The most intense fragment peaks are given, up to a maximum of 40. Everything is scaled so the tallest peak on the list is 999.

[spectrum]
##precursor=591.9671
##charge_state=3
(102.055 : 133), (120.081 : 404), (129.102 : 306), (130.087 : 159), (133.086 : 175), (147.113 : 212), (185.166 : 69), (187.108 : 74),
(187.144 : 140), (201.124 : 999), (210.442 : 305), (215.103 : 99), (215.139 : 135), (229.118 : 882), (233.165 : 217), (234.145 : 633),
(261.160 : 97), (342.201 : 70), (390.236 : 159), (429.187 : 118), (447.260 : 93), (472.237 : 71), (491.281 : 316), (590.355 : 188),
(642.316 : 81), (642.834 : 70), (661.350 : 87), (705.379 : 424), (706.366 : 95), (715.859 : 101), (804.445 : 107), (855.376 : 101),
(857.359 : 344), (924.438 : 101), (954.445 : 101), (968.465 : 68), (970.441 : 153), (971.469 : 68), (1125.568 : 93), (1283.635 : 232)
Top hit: VEIFSAGEIVDVTGVSK, carrying an aluminium ion in place of three protons (+23.958 Da) at an undetermined site
Chance of being right: 0.90
Source protein: Large ribosomal subunit protein uL3 (rplC, P42920)
Location: 99-115
Species: Bacillus subtilis
Fragment ions: 147.113 y1 +K, 234.145 y2 +S, 390.236 y4 +GV, 491.281 y5 +T, 590.355 y6 +V, 705.379 y7 +D, 804.445 y8 +V, 229.118 b2 +VE, 342.201 b3 +I, 857.359 b8, 970.441 b9 +I, 129.102 y1-H2O, 130.087 y1-NH3, 187.108 y4-NH3++, 201.124 a2, 215.103 internal VD, 233.165 internal IF-CO, 261.160 internal IF, 102.055 E immonium, 120.081 F immonium

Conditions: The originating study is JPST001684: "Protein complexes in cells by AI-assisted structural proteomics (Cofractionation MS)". The biological source of the sample is Bacillus subtilis subsp. subtilis str. 168. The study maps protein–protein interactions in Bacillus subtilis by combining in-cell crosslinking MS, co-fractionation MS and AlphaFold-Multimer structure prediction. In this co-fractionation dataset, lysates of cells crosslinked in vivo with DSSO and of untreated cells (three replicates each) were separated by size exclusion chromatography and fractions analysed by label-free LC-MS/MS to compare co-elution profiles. Conditions of this sample: strain: 168. The digest was prepared with trypsin. Acquisition instrument: Q Exactive.